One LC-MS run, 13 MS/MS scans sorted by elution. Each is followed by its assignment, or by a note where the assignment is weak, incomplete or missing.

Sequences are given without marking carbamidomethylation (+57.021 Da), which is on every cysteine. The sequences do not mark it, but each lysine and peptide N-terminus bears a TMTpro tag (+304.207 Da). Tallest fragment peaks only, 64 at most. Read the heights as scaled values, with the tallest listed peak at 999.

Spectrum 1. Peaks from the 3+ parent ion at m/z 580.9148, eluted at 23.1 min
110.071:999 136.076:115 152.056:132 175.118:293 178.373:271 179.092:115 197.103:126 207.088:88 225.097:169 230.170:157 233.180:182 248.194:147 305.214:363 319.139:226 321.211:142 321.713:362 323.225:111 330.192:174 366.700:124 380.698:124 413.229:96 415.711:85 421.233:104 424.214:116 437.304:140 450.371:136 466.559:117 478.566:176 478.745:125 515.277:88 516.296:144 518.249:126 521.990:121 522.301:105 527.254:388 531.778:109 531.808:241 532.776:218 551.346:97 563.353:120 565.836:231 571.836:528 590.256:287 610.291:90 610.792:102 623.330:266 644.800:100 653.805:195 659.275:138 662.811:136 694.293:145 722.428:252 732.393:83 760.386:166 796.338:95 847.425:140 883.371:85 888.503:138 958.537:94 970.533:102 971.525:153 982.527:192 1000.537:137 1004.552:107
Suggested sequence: SSGSHSHS[Phospho]PSSHY 99%
Theoretical neutral mass: 1739.7225 Da; Intensity explained: 33%; Measured neutral mass: 1739.723 Da; Order taken from the database: S1-S4, H7-S8, P9-S11, H12-Y13
Explained peaks: 319.139 -> y2; 590.256 -> y5; 623.330 -> b4; 760.386 -> b5; 380.698 -> b5^2; 847.425 -> b6; 424.214 -> b6^2; 659.275 -> y6-98; 796.338 -> y7-98; 883.371 -> y8-98; 527.254 -> b8-98^2; 662.811 -> b11-98^2; 732.393 -> a5; 110.071 -> imm. H; 136.076 -> imm. Y; 305.214 -> whole tag

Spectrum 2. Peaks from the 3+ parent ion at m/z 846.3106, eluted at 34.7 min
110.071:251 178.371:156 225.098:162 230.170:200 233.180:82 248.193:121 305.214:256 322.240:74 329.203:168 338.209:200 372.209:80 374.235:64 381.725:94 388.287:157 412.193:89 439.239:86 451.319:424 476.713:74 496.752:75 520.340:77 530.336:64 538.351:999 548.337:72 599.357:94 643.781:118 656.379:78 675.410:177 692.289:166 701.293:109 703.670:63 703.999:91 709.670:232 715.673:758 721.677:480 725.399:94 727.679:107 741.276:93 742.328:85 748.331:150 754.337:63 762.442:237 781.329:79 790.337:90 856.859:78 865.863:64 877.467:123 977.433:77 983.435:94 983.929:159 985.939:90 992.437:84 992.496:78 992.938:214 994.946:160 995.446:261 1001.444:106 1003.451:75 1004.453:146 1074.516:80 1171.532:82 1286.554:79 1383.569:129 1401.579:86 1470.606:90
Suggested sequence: S[Phospho]RS[Phospho]GS[Phospho]ES[Phospho]DDDDSHSK 70%
Measured neutral mass: 2535.910 Da
Explained peaks: 451.319 -> y1; 538.351 -> y2; 675.410 -> y3; 338.209 -> y3^2; 762.442 -> y4; 381.725 -> y4^2; 877.467 -> y5; 439.239 -> y5^2; 992.496 -> y6; 496.752 -> y6^2; 520.340 -> y2-18; 329.203 -> y3-18^2; 530.336 -> b2-98; 110.071 -> imm. H; 305.214 -> whole tag

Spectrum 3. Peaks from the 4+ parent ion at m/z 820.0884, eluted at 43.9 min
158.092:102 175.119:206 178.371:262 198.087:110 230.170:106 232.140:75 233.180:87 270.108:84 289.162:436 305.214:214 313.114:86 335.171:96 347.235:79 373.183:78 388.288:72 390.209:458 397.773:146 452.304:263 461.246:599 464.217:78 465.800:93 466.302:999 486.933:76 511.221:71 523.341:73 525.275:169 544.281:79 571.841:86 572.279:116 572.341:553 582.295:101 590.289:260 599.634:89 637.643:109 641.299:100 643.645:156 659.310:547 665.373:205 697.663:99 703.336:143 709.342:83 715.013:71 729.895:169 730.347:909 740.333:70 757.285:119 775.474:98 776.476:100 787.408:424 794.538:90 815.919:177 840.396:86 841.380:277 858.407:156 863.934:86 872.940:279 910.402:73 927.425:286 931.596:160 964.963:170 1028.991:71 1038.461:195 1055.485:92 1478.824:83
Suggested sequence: GKHPDGEEDGNS[Phospho]DQS[Phospho]QAS[Phospho]EATGGR 95%
Theoretical neutral mass: 3276.3256 Da; Intensity explained: 69%; Measured neutral mass: 3276.324 Da; Order taken from the database: G1-K2, P4-D5, G6-E7, S12-A17
Explained peaks: 175.119 -> y1; 232.140 -> y2; 289.162 -> y3; 390.209 -> y4; 461.246 -> y5; 590.289 -> y6; 757.285 -> y7; 794.538 -> b2; 397.773 -> b2^2; 931.596 -> b3; 466.302 -> b3^2; 572.341 -> b5^2; 665.373 -> b7^2; 729.895 -> b8^2; 486.933 -> b8^3; 787.408 -> b9^2; 525.275 -> b9^3; 815.919 -> b10^2; 544.281 -> b10^3; 872.940 -> b11^2; 582.295 -> b11^3; 158.092 -> y1-17; 373.183 -> y4-17; 572.279 -> y6-18; 659.310 -> y7-98; 730.347 -> y8-98; 858.407 -> y9-98; 863.934 -> b11-18^2; 964.963 -> b13-98^2; 1028.991 -> b14-98^2; 270.108 -> internal PDG; 305.214 -> whole tag

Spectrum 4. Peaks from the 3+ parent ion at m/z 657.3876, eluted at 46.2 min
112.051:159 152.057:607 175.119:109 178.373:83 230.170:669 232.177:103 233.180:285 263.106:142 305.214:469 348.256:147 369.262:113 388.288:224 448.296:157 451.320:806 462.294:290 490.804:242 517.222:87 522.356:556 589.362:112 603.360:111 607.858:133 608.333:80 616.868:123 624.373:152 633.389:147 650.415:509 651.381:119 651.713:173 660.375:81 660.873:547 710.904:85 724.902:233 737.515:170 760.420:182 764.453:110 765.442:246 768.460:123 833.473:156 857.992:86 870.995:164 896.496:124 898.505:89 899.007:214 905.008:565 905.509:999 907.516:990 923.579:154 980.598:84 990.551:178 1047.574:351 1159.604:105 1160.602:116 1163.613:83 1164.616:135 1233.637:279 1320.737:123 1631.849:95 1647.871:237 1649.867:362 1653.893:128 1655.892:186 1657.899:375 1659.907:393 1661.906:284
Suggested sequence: KGEGPQN[Deamidated]QAK 99%
Theoretical neutral mass: 1969.1414 Da; Intensity explained: 39%; Measured neutral mass: 1969.141 Da; Order taken from the database: G2-E3, P5-Q6
Explained peaks: 451.320 -> y1; 522.356 -> y2; 650.415 -> y3; 765.442 -> y4; 990.551 -> y6; 1047.574 -> y7; 1233.637 -> y9; 737.515 -> b1; 369.262 -> b1^2; 923.579 -> b3; 462.294 -> b3^2; 980.598 -> b4; 490.804 -> b4^2; 603.360 -> b6^2; 1320.737 -> b7; 660.873 -> b7^2; 724.902 -> b8^2; 760.420 -> b9^2; 633.389 -> y3-17; 651.381 -> parent-18^3; 651.713 -> parent-17^3; 305.214 -> whole tag

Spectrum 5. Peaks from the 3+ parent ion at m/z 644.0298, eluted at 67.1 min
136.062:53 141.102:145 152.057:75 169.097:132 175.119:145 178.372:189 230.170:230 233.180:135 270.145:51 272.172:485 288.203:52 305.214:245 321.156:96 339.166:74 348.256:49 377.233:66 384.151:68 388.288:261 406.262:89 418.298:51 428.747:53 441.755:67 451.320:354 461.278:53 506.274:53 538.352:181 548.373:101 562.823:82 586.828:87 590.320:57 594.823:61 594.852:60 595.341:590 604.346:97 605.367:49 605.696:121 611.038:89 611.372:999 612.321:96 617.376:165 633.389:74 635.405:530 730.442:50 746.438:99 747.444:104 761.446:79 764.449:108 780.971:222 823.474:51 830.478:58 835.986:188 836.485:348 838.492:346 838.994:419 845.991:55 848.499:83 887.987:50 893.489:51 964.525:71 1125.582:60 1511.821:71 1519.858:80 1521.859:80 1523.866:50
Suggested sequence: TLNQINKAS[Phospho]PR 55%
Measured neutral mass: 1929.068 Da
Explained peaks: 175.119 -> y1; 272.172 -> y2; 406.262 -> b1; 633.389 -> b3; 761.446 -> b4; 780.971 -> b9-98^2; 611.372 -> parent-98^3; 305.214 -> whole tag

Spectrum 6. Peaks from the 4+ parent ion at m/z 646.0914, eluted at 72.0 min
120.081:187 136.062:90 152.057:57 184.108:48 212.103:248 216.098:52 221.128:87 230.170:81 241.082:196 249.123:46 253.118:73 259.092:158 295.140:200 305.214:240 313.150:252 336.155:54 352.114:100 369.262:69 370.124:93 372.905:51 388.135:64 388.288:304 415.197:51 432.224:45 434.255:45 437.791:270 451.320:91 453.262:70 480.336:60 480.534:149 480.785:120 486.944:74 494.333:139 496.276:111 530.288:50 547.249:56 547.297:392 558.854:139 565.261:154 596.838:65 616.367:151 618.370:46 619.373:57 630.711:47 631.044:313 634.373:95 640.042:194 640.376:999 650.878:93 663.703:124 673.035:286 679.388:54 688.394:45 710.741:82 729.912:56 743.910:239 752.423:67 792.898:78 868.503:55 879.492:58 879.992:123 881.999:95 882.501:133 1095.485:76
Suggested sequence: KHIEDS[Phospho]GEKPNTFS 99%
Theoretical neutral mass: 2580.3407 Da; Intensity explained: 34%; Measured neutral mass: 2580.336 Da; Order taken from the database: S6-E8, P10-T12, F13-S14
Explained peaks: 253.118 -> y2; 565.261 -> y5; 369.262 -> b1^2; 437.791 -> b2^2; 494.333 -> b3^2; 558.854 -> b4^2; 372.905 -> b4^3; 616.367 -> b5^2; 792.898 -> b8^2; 673.035 -> b9^3; 336.155 -> y3-18; 547.249 -> y5-18; 650.878 -> b6-98^2; 679.388 -> b7-98^2; 743.910 -> b8-98^2; 295.140 -> internal PNT-18; 313.150 -> internal PNT; 619.373 -> internal GEK; 120.081 -> imm. F; 305.214 -> whole tag

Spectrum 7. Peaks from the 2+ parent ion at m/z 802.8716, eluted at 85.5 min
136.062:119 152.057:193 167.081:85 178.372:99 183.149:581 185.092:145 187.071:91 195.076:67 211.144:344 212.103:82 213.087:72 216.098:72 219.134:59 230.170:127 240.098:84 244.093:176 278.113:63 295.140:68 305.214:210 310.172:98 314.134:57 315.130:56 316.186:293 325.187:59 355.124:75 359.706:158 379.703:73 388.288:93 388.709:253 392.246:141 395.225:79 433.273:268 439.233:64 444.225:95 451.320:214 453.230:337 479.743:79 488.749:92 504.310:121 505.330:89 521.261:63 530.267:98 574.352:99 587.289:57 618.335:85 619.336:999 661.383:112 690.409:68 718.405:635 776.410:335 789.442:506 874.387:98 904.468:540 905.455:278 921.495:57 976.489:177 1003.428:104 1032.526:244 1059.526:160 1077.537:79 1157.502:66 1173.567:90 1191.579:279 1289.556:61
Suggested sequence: SLS[Phospho]SDEATNPIS 75%; SLSS[Phospho]DEATNPIS 25%
Measured neutral mass: 1603.729 Da
Explained peaks, assuming the first: 219.134 -> y2; 316.186 -> y3; 392.246 -> b1; 505.330 -> b2; 874.387 -> b5; 1003.428 -> b6; 1289.556 -> b9; 574.352 -> b3-98; 661.383 -> b4-98; 776.410 -> b5-98; 905.455 -> b6-98; 976.489 -> b7-98; 1077.537 -> b8-98; 1157.502 -> b8-18; 1191.579 -> b9-98; 325.187 -> internal NPI; 305.214 -> whole tag

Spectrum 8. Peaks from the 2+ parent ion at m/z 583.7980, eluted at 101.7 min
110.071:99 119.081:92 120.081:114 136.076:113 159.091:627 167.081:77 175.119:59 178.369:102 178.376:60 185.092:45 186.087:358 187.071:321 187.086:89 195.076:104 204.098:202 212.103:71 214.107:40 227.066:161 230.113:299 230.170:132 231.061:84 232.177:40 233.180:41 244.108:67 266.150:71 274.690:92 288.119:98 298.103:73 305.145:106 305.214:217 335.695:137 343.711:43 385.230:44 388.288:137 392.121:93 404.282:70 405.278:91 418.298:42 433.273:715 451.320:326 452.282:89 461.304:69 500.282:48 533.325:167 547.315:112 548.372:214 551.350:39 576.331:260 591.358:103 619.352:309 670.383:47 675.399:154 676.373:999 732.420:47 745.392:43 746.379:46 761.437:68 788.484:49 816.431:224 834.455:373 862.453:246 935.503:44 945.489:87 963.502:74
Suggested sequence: QWGWTQG 95%
Theoretical neutral mass: 1165.5841 Da; Intensity explained: 56%; Measured neutral mass: 1165.581 Da; Order taken from the database: Q6-G7
Explained peaks: 204.098 -> y2; 305.145 -> y3; 433.273 -> b1; 619.352 -> b2; 676.373 -> b3; 862.453 -> b4; 963.502 -> b5; 186.087 -> y2-18; 187.071 -> y2-17; 288.119 -> y3-17; 945.489 -> b5-18; 405.278 -> a1; 591.358 -> a2; 834.455 -> a4; 935.503 -> a5; 212.103 -> internal TQ-18; 230.113 -> internal TQ; 244.108 -> internal WG; 159.091 -> imm. W; 305.214 -> whole tag

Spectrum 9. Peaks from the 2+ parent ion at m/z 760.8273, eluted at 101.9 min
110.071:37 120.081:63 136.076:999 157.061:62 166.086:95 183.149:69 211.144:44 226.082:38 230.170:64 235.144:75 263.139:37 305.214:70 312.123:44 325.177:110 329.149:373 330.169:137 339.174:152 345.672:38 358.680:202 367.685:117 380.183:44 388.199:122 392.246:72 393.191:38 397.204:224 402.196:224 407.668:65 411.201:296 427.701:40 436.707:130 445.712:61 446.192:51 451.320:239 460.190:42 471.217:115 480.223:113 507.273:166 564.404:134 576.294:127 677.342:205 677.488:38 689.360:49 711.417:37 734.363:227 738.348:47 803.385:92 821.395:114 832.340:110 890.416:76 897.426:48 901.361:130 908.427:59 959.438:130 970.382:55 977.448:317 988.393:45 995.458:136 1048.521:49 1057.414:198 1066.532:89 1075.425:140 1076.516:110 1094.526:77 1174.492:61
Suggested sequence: SDS[Phospho]TGSSSVYF 98%
Theoretical neutral mass: 1519.6404 Da; Intensity explained: 43%; Measured neutral mass: 1519.640 Da; Order taken from the database: S3-G5, S6-V9
Explained peaks: 166.086 -> y1; 329.149 -> y2; 392.246 -> b1; 507.273 -> b2; 832.340 -> b5; 576.294 -> b3-98; 677.342 -> b4-98; 734.363 -> b5-98; 821.395 -> b6-98; 901.361 -> b6-18; 908.427 -> b7-98; 988.393 -> b7-18; 995.458 -> b8-98; 1075.425 -> b8-18; 1094.526 -> b9-98; 1174.492 -> b9-18; 235.144 -> internal VY-28; 263.139 -> internal VY; 120.081 -> imm. F; 136.076 -> imm. Y; 305.214 -> whole tag

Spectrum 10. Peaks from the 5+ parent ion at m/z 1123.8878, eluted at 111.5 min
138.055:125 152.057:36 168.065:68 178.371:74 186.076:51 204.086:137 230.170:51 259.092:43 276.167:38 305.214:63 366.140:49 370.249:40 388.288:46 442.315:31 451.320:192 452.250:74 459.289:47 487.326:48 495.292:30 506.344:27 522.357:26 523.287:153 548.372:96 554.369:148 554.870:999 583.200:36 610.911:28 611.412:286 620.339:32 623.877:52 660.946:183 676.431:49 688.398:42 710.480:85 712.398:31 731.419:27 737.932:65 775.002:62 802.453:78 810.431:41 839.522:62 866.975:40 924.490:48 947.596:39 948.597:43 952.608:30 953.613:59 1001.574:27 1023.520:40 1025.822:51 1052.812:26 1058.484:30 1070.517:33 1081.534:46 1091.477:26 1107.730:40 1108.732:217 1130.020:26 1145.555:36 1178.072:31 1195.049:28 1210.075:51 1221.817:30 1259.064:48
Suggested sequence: M[Oxidation]APPPKEVEEDS[Phospho]EDEEMS[Phospho]EDEDDS[Phospho]S[Phospho]GEEEVVIPQKK 95%
Theoretical neutral mass: 5614.4141 Da; Intensity explained: 65%; Measured neutral mass: 5614.403 Da; Order taken from the database: P4-K6, S12-D14, M17-E27
Explained peaks: 451.320 -> y1; 442.315 -> y2^2; 506.344 -> y3^2; 1108.732 -> y4; 554.870 -> y4^2; 370.249 -> y4^3; 1221.817 -> y5; 611.412 -> y5^2; 660.946 -> y6^2; 710.480 -> y7^2; 775.002 -> y8^2; 839.522 -> y9^2; 452.250 -> b1; 523.287 -> b2; 620.339 -> b3; 623.877 -> b6^2; 688.398 -> b7^2; 737.932 -> b8^2; 802.453 -> b9^2; 866.975 -> b10^2; 924.490 -> b11^2; 1130.020 -> b14^2; 1259.064 -> b16^2; 459.289 -> b2-64; 1023.520 -> b13-98^2; 1145.555 -> b15-98^2; 1210.075 -> b16-98^2; 495.292 -> a2; 259.092 -> internal EE; 305.214 -> whole tag

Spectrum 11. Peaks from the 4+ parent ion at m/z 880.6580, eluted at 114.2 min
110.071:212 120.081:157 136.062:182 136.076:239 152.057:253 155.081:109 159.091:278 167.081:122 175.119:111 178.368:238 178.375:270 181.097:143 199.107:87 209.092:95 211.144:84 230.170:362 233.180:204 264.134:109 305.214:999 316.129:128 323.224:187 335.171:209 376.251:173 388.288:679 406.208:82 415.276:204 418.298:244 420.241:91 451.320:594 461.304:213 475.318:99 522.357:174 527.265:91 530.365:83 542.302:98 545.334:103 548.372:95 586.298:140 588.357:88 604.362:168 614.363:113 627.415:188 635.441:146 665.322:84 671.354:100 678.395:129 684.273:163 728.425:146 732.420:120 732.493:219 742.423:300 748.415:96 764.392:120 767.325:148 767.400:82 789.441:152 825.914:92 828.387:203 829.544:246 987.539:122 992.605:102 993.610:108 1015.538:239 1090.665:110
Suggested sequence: LGEQGPEPGPT[Phospho]PPQT[Phospho]PT[Phospho]PPST[Phospho]PPLAK 35%; LGEQGPEPGPT[Phospho]PPQT[Phospho]PT[Phospho]PPS[Phospho]TPPLAK 15%; LGEQGPEPGPT[Phospho]PPQTPT[Phospho]PPS[Phospho]T[Phospho]PPLAK 10%; LGEQGPEPGPTPPQT[Phospho]PT[Phospho]PPS[Phospho]T[Phospho]PPLAK 10%
Measured neutral mass: 3518.603 Da
Explained peaks, assuming the first: 451.320 -> y1; 522.357 -> y2; 635.441 -> y3; 732.493 -> y4; 829.544 -> y5; 415.276 -> y5^2; 418.298 -> b1; 475.318 -> b2; 604.362 -> b3; 732.420 -> b4; 789.441 -> b5; 1015.538 -> b7; 987.539 -> a7; 305.214 -> whole tag

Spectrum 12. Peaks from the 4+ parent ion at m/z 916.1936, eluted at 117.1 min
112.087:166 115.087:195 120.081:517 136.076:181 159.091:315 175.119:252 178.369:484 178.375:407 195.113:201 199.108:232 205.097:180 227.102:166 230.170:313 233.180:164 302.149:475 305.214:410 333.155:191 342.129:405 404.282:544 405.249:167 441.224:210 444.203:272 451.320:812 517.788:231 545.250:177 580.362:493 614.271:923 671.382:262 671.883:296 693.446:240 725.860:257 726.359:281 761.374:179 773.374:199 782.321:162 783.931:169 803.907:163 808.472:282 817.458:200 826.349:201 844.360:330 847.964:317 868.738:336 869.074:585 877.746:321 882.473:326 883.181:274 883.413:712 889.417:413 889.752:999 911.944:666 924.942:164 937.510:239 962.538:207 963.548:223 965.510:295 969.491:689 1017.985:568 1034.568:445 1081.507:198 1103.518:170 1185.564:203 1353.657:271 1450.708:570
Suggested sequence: SSQS[Phospho]LEEKSQS[Phospho]PS[Phospho]PPPLPEDLEK 55%; SS[Phospho]QSLEEKSQS[Phospho]PS[Phospho]PPPLPEDLEK 15%; SSQSLEEKS[Phospho]QS[Phospho]PS[Phospho]PPPLPEDLEK 5%; S[Phospho]SQSLEEKSQS[Phospho]PS[Phospho]PPPLPEDLEK 5%
Measured neutral mass: 3660.745 Da
Explained peaks, assuming the first: 451.320 -> y1; 580.362 -> y2; 693.446 -> y3; 808.472 -> y4; 937.510 -> y5; 1034.568 -> y6; 517.788 -> y6^2; 671.382 -> y9^2; 783.931 -> b9-98^2; 847.964 -> b10-98^2; 911.944 -> parent-17^4; 305.214 -> whole tag; 671.883 -> y9^2+i

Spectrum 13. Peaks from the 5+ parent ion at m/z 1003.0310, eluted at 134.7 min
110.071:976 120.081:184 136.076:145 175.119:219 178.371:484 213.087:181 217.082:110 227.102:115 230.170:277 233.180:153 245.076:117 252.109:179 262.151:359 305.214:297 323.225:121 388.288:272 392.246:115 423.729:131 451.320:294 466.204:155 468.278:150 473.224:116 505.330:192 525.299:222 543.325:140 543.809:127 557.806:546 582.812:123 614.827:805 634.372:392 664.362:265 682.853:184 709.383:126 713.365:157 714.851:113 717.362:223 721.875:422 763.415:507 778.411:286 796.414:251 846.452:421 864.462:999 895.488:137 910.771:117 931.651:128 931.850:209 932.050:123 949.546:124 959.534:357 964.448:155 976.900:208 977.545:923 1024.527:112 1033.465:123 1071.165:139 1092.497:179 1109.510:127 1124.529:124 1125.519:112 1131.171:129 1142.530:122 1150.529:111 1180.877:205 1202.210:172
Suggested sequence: SLEETLHNVDLS[Phospho]S[Phospho]DDELPRDEEALEDS[Phospho]AEEKM[Oxidation]EESR 35%
Measured neutral mass: 5010.119 Da
Explained peaks: 175.119 -> y1; 262.151 -> y2; 714.851 -> y9^2; 392.246 -> b1; 505.330 -> b2; 634.372 -> b3; 763.415 -> b4; 864.462 -> b5; 977.545 -> b6; 557.806 -> b7^2; 614.827 -> b8^2; 664.362 -> b9^2; 721.875 -> b10^2; 778.411 -> b11^2; 252.109 -> y4-17^2; 682.853 -> y9-64^2; 1092.497 -> y16-98^2; 846.452 -> b5-18; 959.534 -> b6-18; 713.365 -> b10-17^2; 949.546 -> a6; 217.082 -> internal ES; 245.076 -> internal DE; 466.204 -> internal HNVD; 473.224 -> internal LEET; 709.383 -> internal EKM[Oxidation]; 110.071 -> imm. H; 305.214 -> whole tag

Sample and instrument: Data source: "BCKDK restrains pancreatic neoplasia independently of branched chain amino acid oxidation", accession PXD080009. Sample: Mus musculus. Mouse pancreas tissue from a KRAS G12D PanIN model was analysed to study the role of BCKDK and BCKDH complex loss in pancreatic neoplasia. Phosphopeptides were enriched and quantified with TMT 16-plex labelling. Sample details: material: pancreas tissue; extract: phosphopeptide enrichment (Fe-NTA). Enzyme used for proteolysis: trypsin. The instrument was Orbitrap Fusion Lumos, and the fragmentation method was HCD.